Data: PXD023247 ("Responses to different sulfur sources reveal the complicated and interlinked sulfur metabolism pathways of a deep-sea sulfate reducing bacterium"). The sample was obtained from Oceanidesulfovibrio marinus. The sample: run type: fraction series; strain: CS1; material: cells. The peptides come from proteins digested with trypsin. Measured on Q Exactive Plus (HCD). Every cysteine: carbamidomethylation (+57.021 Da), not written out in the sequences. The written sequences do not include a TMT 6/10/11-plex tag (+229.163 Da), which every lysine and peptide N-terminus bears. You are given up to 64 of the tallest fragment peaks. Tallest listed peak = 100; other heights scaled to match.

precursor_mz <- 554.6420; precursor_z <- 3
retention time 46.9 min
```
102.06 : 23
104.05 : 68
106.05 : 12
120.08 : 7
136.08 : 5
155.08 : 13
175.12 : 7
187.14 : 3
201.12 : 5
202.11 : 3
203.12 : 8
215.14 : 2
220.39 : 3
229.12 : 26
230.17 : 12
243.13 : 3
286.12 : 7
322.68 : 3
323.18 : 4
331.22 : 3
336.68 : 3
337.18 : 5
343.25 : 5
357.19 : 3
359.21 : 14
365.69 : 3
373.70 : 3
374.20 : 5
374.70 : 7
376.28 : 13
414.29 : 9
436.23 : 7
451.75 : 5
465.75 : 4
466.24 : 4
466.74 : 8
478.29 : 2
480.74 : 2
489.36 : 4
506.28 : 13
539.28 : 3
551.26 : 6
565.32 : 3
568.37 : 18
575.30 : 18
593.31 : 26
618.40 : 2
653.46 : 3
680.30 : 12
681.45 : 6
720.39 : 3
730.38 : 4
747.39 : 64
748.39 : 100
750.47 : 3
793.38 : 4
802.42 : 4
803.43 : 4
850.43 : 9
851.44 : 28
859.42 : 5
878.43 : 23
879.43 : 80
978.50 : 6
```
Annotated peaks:
  102.06 E immonium
  120.08 F immonium
  175.12 y1
  230.17 cleaved tag
  343.25 b1
  414.29 b2
  436.23 y3
  551.26 y4
  568.37 b4
  653.46 a5
  680.30 y5
  681.45 b5
  750.47 b6-18
  793.38 y6
Call: LAPGLSTLEDFNR
Probability: 90%
Mods: only the fixed ones | Elemental formula: C71[13C]4H121N18[15N]O23 | Calculated monoisotopic mass: 1660.8987 Da | Precursor error: +3.3 ppm | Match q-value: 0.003 | Precursor neutral mass: 1660.904 Da | Stretches of unproven order: P3-G4, S6-T7, F11-N12